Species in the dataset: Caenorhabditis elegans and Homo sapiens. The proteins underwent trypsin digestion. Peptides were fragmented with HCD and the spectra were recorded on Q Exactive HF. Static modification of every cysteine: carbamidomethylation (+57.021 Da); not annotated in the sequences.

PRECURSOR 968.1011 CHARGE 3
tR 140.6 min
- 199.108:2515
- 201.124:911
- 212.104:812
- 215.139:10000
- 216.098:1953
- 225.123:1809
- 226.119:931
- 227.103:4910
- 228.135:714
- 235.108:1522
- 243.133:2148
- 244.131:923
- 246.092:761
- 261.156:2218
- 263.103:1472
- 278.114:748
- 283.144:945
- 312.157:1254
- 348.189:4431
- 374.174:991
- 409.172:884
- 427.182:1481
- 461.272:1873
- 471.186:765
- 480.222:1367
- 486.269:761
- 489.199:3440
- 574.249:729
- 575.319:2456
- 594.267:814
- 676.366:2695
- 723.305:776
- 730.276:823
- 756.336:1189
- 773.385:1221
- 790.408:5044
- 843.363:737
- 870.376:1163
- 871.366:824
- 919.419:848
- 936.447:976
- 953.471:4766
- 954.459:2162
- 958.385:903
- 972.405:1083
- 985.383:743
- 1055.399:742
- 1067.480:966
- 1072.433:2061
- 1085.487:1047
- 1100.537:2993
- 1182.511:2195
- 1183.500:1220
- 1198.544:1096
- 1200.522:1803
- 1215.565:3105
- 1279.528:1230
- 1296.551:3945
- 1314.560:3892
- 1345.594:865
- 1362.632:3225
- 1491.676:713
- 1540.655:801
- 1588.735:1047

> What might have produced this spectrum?
1) ELSDFENHLDNPEFDFYNTNLSNK: 0.99

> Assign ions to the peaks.
261.156 (y2), 348.189 (y3), 461.272 (y4), 575.319 (y5), 676.366 (y6), 790.408 (y7), 953.471 (y8), 1100.537 (y9), 1215.565 (y10), 1362.632 (y11), 1491.676 (y12), 1588.735 (y13), 243.133 (b2), 972.405 (b8), 1085.487 (b9), 1200.522 (b10), 1314.560 (b11), 1540.655 (b13), 244.131 (y2-NH3), 773.385 (y7-NH3), 936.447 (y8-NH3), 1198.544 (y10-NH3), 1345.594 (y11-NH3), 225.123 (b2-H2O), 312.157 (b3-H2O), 427.182 (b4-H2O), 574.249 (b5-H2O), 1067.480 (b9-H2O), 1182.511 (b10-H2O), 1183.500 (b10-NH3), 1296.551 (b11-H2O), 215.139 (a2), 199.108 (internal PE-CO), 201.124 (internal LS), 212.104 (internal NP), 216.098 (internal NT), 227.103 (internal PE), 228.135 (internal NL), 235.108 (internal DF-CO), 263.103 (internal DF), 278.114 (internal YN), 374.174 (internal PEF), 480.222 (internal NHLD), 489.199 (internal PEFD)

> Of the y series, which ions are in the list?
y2, y3, y4, y5, y6, y7, y8, y9, y10, y11, y12 and y13.

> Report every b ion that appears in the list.
b2, b8, b9, b10, b11 and b13.

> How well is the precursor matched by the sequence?
The m/z calculates to 968.0983, so the error is +2.9 ppm.